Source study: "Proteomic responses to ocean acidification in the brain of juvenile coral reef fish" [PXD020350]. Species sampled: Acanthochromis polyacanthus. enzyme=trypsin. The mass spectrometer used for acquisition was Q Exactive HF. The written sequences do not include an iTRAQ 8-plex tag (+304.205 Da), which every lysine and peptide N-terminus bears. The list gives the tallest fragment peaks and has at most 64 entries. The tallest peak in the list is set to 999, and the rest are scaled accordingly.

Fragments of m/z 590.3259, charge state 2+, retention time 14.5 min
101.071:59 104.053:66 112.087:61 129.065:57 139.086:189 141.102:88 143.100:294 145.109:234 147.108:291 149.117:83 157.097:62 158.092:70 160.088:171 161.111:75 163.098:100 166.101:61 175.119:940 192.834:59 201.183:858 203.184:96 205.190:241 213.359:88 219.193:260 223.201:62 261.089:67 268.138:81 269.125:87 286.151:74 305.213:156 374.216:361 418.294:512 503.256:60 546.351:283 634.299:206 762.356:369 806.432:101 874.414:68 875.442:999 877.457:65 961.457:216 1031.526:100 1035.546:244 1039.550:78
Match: LQMEAQR
Conf.: almost certain, 99%
Alternative assignments: -
Mods: only the fixed ones
Elemental formula: C42[13C]7H86N15[15N]O15S
Theoretical neutral mass: 1178.6384 Da
Precursor mass error: -1.0 ppm
Backbone bonds with an ion: 5 of 6
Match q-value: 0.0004
Measured neutral mass: 1178.637 Da
Order taken from the database: A5-Q6
Explained peaks: 101.071 -> imm(Q) | 104.053 -> imm(M) | 112.087 -> imm(R-NH3) | 158.092 -> y1-NH3 | 175.119 -> y1 | 286.151 -> y2-NH3 | 305.213 -> cleaved tag | 374.216 -> y3 | 418.294 -> b1 | 503.256 -> y4 | 546.351 -> b2 | 634.299 -> y5 | 762.356 -> y6 | 806.432 -> b4